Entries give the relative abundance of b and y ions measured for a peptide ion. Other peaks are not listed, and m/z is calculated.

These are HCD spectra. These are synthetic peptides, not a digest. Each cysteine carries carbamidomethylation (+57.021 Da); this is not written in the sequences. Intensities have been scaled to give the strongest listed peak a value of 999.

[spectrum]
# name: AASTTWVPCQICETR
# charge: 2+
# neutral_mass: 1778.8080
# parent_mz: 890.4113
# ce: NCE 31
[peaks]
143.081 14 "b2"
175.119 10 "y1"
230.114 8 "b3"
276.167 20 "y2"
331.161 2 "b4"
405.209 8 "y3"
432.209 18 "b5"
532.237 43 "y8++"
565.240 31 "y4"
581.771 11 "y9++"
618.288 23 "b6"
678.324 14 "y5"
717.357 21 "b7"
806.383 11 "y6"
966.413 14 "y7"
1063.466 999 "y8"
1162.534 185 "y9"
1348.614 90 "y10"
1449.661 26 "y11"
1550.709 5 "y12"

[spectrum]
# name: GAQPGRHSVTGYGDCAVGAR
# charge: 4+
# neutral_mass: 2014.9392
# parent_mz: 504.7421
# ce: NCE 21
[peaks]
129.066 22 "b2"
175.119 42 "y1"
201.627 144 "y4++"
237.145 27 "y5++"
246.156 36 "y2"
257.124 23 "b3"
303.178 999 "y3"
317.160 147 "y6++"
374.674 12 "y7++"
396.199 11 "b8++"
402.246 917 "y4"
404.535 12 "b12+++"
423.543 13 "b13+++"
461.885 144 "b14+++"
473.283 456 "y5"
496.257 70 "b10++"
515.228 99 "b15+++"
524.768 79 "b11++"
538.907 18 "b16+++"
587.281 41 "y17+++"
606.299 213 "b12++"
633.314 103 "y6"
634.810 275 "b13++"
692.324 662 "b14++"
704.359 11 "b7"
772.339 444 "b15++"
807.858 729 "b16++"
890.459 13 "b9"

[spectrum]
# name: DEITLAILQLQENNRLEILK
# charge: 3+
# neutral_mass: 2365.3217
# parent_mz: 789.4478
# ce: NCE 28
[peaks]
187.144 33 "y3++"
245.077 546 "b2"
260.197 44 "y2"
358.161 168 "b3"
373.281 24 "y3"
459.209 185 "b4"
572.293 44 "b5"
628.852 38 "y10++"
643.330 110 "b6"
685.394 91 "y11++"
749.423 192 "y12++"
756.414 45 "b7"
805.965 422 "y13++"
862.507 497 "y14++"
898.025 953 "y15++"
954.568 399 "y16++"
1005.091 999 "y17++"
1061.633 197 "y18++"